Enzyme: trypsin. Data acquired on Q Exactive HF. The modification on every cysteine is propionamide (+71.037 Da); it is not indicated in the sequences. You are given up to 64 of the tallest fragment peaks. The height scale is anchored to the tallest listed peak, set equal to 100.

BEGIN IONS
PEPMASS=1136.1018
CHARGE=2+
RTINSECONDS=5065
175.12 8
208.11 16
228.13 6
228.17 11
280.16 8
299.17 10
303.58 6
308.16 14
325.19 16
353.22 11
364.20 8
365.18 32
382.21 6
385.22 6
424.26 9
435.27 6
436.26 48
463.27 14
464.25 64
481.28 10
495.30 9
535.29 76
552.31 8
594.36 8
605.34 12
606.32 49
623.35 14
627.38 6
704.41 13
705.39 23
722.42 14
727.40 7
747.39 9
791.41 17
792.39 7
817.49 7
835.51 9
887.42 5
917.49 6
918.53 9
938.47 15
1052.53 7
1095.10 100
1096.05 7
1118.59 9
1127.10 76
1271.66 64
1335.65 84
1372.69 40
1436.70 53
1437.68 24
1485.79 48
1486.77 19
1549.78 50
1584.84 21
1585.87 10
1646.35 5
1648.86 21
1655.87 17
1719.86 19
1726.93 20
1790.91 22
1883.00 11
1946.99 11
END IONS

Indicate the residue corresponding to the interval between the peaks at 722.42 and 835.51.
For a gap of 113.09, the match is leucine or isoleucine (L/I), with residue mass 113.08.

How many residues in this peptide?
It has 21 residues.

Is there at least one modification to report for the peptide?
Yes, it has oxidation on M18.

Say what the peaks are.
y1 175.12
y7 791.41
y8 938.47
y9 1052.53
y11 1335.65
y12 1436.70
y13 1549.78
y14 1648.86
y15 1719.86
y16 1790.91
y18 1946.99
b3 325.19
b4 382.21
b5 481.28
b6 552.31
b7 623.35
b8 722.42
b9 835.51
y7-CH4SO 727.40
y11-CH4SO 1271.66
y12-CH4SO 1372.69
y13-CH4SO 1485.79
y14-CH4SO 1584.84
y16-CH4SO 1726.93
b2-H2O 208.11
b3-NH3 308.16
b4-H2O 364.20
b4-NH3 365.18
b5-H2O 463.27
b5-NH3 464.25
b6-NH3 535.29
b7-H2O 605.34
b7-NH3 606.32
b8-H2O 704.41
b8-NH3 705.39
b9-H2O 817.49
b10-H2O 918.53
p-H2O 2+ 1127.10
internal GVA 228.13
internal GVAA 299.17
internal PVGV 353.22
internal PVGVA 424.26

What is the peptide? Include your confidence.
QPVGVAAVITPWNFPSAM[Oxidation]ITR (confidence 99%)

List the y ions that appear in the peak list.
y1, y7, y8, y9, y11, y12, y13, y14, y15, y16 and y18.

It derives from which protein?
Succinate-semialdehyde dehydrogenase (ALDH5A1, A0AAA9TXM1), residues 184 to 204.

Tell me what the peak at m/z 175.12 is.
Ion: y1. m/z: 175.12. Corresponds to the last residue (R), charge 1+.

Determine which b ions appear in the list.
b3, b4, b5, b6, b7, b8 and b9.